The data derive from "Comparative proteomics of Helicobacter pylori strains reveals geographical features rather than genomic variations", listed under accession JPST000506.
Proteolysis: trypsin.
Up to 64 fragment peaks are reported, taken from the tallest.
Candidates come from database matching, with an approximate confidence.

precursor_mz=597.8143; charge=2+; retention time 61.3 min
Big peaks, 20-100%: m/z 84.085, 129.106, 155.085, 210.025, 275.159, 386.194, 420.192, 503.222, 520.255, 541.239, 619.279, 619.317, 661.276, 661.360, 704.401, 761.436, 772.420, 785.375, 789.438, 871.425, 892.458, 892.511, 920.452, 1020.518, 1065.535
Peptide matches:
1) RYAEVLGMQK | 90%
Formula: C52H87N15O15S; Theoretical neutral mass: 1193.6227 Da; Precursor error: -7.2 ppm; Bond coverage: 4 of 9; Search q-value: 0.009; Precursor neutral mass: 1193.614 Da; Stretches of unproven order: R1-E4, L6-G7, Q9-K10
Assignments: b4-NH3 (503.222) | b4 (520.255) | b5 (619.317) | a7 (761.436) | b7 (789.438) | b8 (920.452) | y9-H2O (1020.518)